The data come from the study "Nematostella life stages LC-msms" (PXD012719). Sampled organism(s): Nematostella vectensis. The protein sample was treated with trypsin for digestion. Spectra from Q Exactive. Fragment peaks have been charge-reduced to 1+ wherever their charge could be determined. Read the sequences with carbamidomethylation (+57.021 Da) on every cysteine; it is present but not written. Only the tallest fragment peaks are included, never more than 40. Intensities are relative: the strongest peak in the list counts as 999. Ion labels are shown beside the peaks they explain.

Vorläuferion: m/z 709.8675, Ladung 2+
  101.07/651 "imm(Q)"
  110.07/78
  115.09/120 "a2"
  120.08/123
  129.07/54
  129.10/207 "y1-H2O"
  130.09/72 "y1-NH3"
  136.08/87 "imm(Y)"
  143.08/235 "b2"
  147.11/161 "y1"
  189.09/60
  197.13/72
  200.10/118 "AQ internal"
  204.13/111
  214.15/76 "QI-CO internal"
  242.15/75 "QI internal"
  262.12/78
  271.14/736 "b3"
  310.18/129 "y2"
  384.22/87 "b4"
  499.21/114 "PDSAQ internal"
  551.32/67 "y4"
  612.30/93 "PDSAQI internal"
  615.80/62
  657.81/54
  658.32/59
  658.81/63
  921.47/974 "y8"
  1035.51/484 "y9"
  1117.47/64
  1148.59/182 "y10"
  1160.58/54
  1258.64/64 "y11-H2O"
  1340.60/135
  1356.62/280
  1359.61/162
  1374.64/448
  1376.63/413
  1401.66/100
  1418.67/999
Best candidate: AAQINPDSAQIYK (99%)
PTMs: none
Mass error: +0.2 ppm
Share of listed intensity explained: 58%
Backbone bonds with an ion: 7 of 12
Source protein: Hsp70-interacting protein N-terminal domain-containing protein (NEMVEDRAFT_v1g79755, A7RFM8)
Taxon: Nematostella vectensis
Precursor neutral mass: 1417.720 Da
Stretches of unproven order: P6-A9, Q10-I11